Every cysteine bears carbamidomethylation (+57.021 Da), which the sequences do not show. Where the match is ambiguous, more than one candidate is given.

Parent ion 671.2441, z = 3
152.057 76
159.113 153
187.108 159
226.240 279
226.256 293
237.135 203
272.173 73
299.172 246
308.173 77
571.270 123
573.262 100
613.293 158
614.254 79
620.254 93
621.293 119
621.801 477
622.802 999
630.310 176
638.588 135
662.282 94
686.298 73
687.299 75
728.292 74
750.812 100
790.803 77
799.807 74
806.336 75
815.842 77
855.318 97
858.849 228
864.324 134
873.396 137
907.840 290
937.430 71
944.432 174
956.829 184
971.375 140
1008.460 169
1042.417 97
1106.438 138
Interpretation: VSEEDDGS[Phospho]ES[Phospho]EEERVR (90%)
PTMs: phosphorylation on S8 and phosphorylation on S10 | Elemental formula: C71H116N22O42P2 | Precursor error: +0.6 ppm | Measured neutral mass: 2010.710 Da | Order taken from the database: E3-R16
Labelled peaks: 907.840 (y15-H3PO4++); 956.829 (y15++); 187.108 (b2); 159.113 (a2); 638.588 (precursor-H3PO4+++); 864.324 (y14-H3PO4++); 620.254 (y10-H3PO4++); 799.807 (y13-H3PO4++)

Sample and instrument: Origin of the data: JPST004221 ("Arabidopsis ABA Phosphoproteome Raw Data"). Sample species: Arabidopsis thaliana. Sample details: strain: Col-0; genotype: wild type; material: shoot; treatment: abscisic acid (ABA); dose: 50 µM; time: 90 min; extract: phosphopeptide enrichment (HAMMOC). Protein digestion was performed with trypsin. Mass spectrometer: Q Exactive. Fragmentation method: HCD.